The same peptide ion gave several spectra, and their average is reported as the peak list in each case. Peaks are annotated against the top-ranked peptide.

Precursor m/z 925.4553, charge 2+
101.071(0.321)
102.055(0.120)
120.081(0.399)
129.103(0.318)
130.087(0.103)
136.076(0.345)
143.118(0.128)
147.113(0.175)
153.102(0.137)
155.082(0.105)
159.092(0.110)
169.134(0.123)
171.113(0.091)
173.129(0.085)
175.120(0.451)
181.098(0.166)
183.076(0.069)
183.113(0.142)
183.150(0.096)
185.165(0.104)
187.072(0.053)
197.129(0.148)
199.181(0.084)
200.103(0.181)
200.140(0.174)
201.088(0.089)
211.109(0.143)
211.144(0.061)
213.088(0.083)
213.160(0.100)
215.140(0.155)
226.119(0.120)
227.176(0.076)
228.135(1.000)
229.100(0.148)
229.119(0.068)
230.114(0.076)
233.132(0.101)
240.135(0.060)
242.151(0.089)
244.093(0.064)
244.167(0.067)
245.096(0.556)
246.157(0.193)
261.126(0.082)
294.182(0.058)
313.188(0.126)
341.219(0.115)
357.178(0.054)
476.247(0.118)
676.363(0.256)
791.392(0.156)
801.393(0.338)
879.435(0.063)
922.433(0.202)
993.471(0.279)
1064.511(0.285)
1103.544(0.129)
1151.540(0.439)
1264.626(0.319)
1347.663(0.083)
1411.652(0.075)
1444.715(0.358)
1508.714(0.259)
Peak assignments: 175.120 = y1+, 246.157 = y2+, 476.247 = y4+, 676.363 = y6+, 791.392 = y7+, 922.433 = y8+, 993.471 = y9+, 1064.511 = y10+, 1151.540 = y11+, 1264.626 = y12+, 1411.652 = y13+, 1508.714 = y14+, 229.119 = b2+, 1347.663 = y13-CH4SO+, 1444.715 = y14-CH4SO+, 211.109 = b2-H2O+, 230.114 = int. SAA, 102.055 = E immonium
Best candidate: LN(deam)IPM(ox)LSAAMDTVTEAR
P(correct): 0.99
Matched intensity: 34%; Bond coverage: 13 of 16; Species: Escherichia coli; Order not fixed by the main ion series: L1-N2, T12-V13, T14-E15

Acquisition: Sample organism: Escherichia coli. Acquired with HCD fragmentation.